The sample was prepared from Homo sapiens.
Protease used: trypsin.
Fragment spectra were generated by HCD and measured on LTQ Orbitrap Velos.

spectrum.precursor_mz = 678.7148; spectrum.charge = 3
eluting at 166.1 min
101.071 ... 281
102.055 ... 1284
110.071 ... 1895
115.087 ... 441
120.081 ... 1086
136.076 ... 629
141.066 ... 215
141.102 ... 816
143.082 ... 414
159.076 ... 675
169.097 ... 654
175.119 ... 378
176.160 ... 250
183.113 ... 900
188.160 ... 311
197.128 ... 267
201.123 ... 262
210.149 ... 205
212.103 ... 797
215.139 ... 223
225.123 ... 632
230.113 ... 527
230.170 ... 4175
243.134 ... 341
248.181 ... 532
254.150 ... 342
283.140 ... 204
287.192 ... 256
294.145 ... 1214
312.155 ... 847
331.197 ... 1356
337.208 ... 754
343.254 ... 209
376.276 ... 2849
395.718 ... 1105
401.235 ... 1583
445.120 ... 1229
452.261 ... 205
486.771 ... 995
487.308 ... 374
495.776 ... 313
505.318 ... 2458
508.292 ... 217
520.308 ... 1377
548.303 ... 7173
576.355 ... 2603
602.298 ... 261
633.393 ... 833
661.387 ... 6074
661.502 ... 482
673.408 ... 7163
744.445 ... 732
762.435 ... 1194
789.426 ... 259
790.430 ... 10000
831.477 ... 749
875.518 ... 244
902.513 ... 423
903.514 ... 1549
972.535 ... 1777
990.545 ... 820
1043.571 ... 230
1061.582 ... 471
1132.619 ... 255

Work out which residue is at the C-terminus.
Residue: lysine (K).

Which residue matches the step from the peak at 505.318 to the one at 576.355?
Observed 71.037, residue mass 71.037, matched to alanine (A).

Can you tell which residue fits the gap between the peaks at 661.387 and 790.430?
The interval measures 129.043 and matches glutamate (E), residue mass 129.043.

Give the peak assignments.
immonium E: 102.055
internal-AA-CO: 115.087
immonium F: 120.081
internal-SA-H2O: 141.066
internal-AP-CO: 141.102
internal-AA: 143.082
internal-SA: 159.076
internal-AP: 169.097
internal-LS-H2O: 183.113
internal-LS: 201.123
internal-SAA-H2O: 212.103
internal-LE-CO: 215.139
internal-LE-H2O: 225.123
internal-SAA: 230.113
whole tag: 230.170
internal-LE: 243.134
b1: 287.192
y4++: 337.208
y1: 376.276
b2: 401.235
y2-H2O: 487.308
y2: 505.318
a3: 520.308
b3: 548.303
y3: 576.355
a4: 633.393
b4: 661.387
y4: 673.408
y5: 744.445
a5: 762.435
b5: 790.430
y6: 831.477
a6: 875.518
y7: 902.513
b6: 903.514
b7-H2O: 972.535
b7: 990.545
b8-H2O: 1043.571
b8: 1061.582
b9: 1132.619

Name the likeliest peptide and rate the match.
#1 [+229.1629]-GNFLELSAAASAPAEK[+229.1629], high

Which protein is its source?
von Willebrand factor A domain-containing protein 1 (VWA1, Q6PCB0), residues 173 to 188.

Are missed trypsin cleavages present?
No missed cleavages.